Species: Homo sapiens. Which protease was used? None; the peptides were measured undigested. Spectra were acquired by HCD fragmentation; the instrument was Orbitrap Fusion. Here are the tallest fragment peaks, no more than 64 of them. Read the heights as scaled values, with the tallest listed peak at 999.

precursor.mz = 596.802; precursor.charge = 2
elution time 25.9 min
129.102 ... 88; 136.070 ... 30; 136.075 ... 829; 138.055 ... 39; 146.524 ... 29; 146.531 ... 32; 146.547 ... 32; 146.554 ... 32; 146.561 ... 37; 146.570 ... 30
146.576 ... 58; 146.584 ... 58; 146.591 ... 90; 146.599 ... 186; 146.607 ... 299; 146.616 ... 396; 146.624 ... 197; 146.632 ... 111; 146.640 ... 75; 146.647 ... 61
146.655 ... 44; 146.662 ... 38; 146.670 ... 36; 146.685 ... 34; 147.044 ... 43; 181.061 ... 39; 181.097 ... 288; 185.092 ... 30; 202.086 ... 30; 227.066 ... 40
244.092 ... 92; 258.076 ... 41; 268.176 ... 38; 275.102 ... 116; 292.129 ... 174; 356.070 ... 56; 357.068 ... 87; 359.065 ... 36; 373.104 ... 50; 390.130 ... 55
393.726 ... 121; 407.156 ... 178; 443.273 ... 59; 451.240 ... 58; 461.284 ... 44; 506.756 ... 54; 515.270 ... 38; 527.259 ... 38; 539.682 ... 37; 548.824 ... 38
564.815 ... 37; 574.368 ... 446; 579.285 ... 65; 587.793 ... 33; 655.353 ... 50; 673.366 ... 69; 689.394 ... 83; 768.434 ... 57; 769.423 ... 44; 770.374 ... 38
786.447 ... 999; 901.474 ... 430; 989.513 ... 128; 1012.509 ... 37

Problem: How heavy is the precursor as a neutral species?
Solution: By the relation M = (m/z − 1.00728) × 2, M is 1191.589 Da.

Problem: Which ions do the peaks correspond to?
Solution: 574.37: y5; 689.39: y6 +D; 786.45: y7 +P; 393.73: y7++; 901.47: y8 +D; 451.24: y8++; 515.27: y9++ +Q; 292.13: b2 +YQ; 407.16: b3 +D; 768.43: y7-H2O; 769.42: y7-NH3; 1012.51: y9-NH3; 506.76: y9-NH3++; 275.10: b2-NH3; 390.13: b3-NH3; 587.79: prec-H2O++; 244.09: internal QD; 443.27: internal GTRK; 527.26: internal PDGTR; 655.35: internal PDGTRK; 136.08: immonium Y

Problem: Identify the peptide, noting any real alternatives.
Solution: YQDPDGTRKL
Conf.: 0.99
Competing matches: -